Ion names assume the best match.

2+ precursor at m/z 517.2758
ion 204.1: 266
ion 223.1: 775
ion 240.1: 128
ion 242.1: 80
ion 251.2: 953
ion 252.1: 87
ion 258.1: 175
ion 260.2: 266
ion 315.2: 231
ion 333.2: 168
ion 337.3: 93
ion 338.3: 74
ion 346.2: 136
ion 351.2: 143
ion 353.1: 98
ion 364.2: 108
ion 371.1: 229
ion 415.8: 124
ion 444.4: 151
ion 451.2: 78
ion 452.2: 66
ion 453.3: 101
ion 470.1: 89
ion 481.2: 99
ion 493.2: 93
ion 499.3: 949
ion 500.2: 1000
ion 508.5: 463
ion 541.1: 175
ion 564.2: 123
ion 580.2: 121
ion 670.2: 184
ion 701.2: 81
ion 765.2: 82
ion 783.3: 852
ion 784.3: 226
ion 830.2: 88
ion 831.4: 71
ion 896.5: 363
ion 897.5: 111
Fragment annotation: 204.1 = y2, 223.1 = a2, 251.2 = b2, 315.2 = y3-H2O, 333.2 = y3, 346.2 = b3-H2O, 351.2 = b6^2, 364.2 = b3, 415.8 = b7^2, 444.4 = b8^2, 470.1 = y4, 493.2 = b4, 508.5 = precursor-H2O^2, 541.1 = y5, 564.2 = b5, 670.2 = y6, 701.2 = b6, 783.3 = y7, 784.3 = y7 isotope, 896.5 = y8, 897.5 = y8 isotope
Candidate: HLIEAHEGK
Certainty: firm, 99%
Formula: C45H72N14O14
Precursor mass error: +1.7 ppm
Explained intensity: 60%
Bond coverage: 8 of 8
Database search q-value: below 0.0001
Source protein: Alkaline phosphatase synthesis sensor protein PhoR (phoR, P23545)
Location: 546-554
Neutral mass: 1032.537 Da
Residues the ladder does not order: none

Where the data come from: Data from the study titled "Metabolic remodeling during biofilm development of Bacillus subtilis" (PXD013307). Source species: Bacillus subtilis subsp. subtilis NCIB 3610 = ATCC 6051 = DSM 10. Experimental condition: strain: NCIB 3610; material: pellicle biofilm cells; time: 28 h. Enzyme: trypsin. Precursor fragmentation: HCD. Expect fragment mass errors of up to 0.5 m/z.